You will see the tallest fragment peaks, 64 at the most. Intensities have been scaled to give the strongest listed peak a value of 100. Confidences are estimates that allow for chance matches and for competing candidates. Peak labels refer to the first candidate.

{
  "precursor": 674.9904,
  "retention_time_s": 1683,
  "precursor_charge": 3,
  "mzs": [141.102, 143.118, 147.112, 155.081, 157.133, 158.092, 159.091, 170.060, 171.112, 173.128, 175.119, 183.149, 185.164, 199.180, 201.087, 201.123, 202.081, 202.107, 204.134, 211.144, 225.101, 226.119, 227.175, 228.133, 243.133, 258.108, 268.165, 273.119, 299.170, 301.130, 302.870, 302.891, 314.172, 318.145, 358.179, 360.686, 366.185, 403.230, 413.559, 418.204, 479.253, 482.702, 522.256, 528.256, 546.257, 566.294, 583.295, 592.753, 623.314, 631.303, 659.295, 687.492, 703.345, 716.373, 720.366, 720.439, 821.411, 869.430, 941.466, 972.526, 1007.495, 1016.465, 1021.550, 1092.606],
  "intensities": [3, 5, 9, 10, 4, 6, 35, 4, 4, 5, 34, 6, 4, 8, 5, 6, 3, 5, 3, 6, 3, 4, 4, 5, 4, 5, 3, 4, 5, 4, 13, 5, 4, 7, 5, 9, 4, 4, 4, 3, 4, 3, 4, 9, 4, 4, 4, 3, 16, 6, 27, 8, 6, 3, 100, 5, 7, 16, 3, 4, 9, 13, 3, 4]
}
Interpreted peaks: y1 +R 175.119; y3 +LD 403.230; y4 +Y 566.294; y5 +G 623.314; y6 +P 720.366; y6++ 360.686; y7 +T 821.411; y8 +W 1007.495; b2 +AV 171.112; b5 +YHG 528.256; b6 +M 659.295; b8 +PL 869.430; b9 +M(+15.99) 1016.465; y1-NH3 158.092; y2-NH3 273.119; y6-NH3 703.345; a2 143.118; a6 631.303; PG internal 155.081; PL-CO internal 183.149; PL internal 211.144; YH internal 301.130; PGY internal 318.145; PLM(+15.99) internal 358.179; PGYLD internal 546.257; immonium W 159.091
Assignment: AVYHGMPLM(+15.99)WTPGYLDR
Probability: 0.99
Not ruled out: nothing close
Modified residues: oxidation on M9
Monoisotopic mass: 2021.9492 Da
Precursor error: +0.1 ppm
Intensity explained: 67%
Cleavages seen: 11 of 16
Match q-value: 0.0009
Protein's organism: Mus musculus
Observed mass: 2021.949 Da

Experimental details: The sample is from Mus musculus. Sample details: genotype: wild type; treatment: IgG control pull-down. The protease used was trypsin. Setup: Q Exactive, HCD.